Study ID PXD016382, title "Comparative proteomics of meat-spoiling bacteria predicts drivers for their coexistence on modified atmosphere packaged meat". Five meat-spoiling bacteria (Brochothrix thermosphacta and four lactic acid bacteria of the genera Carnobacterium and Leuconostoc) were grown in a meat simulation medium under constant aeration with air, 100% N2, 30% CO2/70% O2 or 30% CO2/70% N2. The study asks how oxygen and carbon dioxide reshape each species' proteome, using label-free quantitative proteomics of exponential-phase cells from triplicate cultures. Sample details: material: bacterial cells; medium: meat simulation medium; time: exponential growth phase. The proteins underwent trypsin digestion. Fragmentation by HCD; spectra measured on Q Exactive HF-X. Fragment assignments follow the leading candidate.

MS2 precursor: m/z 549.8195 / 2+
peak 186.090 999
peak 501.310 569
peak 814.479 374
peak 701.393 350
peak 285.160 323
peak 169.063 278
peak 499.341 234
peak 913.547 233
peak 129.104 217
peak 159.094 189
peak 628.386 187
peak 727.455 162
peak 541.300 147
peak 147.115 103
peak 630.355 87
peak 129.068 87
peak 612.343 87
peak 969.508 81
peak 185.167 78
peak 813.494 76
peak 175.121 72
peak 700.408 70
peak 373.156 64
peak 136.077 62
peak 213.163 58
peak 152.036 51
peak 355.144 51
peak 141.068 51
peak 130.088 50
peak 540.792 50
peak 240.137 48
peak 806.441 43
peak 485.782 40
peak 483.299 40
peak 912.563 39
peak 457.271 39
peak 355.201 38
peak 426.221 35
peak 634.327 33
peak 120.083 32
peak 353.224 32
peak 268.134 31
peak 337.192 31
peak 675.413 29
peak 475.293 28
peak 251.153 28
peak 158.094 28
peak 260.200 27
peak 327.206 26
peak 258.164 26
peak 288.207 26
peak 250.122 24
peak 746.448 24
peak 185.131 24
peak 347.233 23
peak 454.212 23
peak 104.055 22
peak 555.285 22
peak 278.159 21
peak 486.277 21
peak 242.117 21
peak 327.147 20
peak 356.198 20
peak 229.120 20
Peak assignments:
147.115 → y1
260.200 → y2
347.233 → y3
501.310 → y5
630.355 → y6
701.393 → y7
814.479 → y8
913.547 → y9
186.090 → b2
285.160 → b3
129.104 → y1-18
130.088 → y1-17
483.299 → y5-18
612.343 → y6-18
169.063 → b2-17
268.134 → b3-17
158.094 → a2
541.300 → p-17^2+
185.131 → internal LA
185.167 → internal VL-28
213.163 → internal VL
242.117 → internal PGS
355.201 → internal PGSI
Suggested sequence: GQVLAQ[Deamidated]PGSIK (99%)
Elemental formula: C48H83N13O16
Precursor mass error: +14.9 ppm
Intensity explained: 65%
Bond coverage: 8 of 10
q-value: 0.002